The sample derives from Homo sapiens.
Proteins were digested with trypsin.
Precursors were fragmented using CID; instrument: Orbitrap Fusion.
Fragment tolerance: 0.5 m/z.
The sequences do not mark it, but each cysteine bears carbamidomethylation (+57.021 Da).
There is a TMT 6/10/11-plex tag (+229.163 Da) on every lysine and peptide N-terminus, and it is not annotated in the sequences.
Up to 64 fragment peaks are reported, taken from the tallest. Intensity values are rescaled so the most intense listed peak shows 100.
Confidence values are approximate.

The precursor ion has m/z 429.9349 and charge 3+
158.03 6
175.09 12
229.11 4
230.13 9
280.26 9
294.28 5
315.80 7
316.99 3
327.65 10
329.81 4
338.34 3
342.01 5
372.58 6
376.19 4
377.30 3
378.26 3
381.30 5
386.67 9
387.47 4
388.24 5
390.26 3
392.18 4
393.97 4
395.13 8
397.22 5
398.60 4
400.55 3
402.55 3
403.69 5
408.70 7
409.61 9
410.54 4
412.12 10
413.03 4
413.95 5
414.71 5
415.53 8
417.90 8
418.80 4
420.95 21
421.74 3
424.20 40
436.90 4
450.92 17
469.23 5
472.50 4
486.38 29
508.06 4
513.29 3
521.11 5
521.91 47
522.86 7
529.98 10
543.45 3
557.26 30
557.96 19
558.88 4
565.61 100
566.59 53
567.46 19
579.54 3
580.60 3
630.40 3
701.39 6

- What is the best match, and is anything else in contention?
  KANQAAAR (0.99)

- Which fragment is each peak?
  175.09 [y1], 386.67 [b3^2], 388.24 [y4], 424.20 [precursor-H2O^3], 450.92 [b4^2], 486.38 [b5^2], 521.91 [b6^2], 557.26 [b7^2], 701.39 [y7]

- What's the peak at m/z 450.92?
  Identity of m/z 450.92: b4^2 - the first 4 residues (KANQ), charge 2+.

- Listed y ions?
  y1, y4 and y7.